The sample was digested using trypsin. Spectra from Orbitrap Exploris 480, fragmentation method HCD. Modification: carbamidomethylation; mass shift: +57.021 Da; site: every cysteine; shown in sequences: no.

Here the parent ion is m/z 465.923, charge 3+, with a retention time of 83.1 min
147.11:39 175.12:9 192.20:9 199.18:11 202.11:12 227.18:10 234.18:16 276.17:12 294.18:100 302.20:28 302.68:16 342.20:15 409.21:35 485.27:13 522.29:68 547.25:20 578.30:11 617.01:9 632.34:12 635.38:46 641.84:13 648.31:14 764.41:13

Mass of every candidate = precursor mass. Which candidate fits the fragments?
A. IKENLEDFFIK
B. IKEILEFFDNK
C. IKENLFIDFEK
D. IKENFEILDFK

D, sequence IKENFEILDFK. b and y ions with a match: 3 for A, 2 for B, 3 for C and 9 for D.

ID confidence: confident, 99%
Assigned peaks: y1 (147.11), int(IL-CO) (199.18), int(IL) (227.18), y2-H2O (276.17), y2 (294.18), int(ILD) (342.20), y3 (409.21), b4 (485.27), y4 (522.29), b5 (632.34), y5 (635.38), y10^2+ (641.84), y6 (764.41)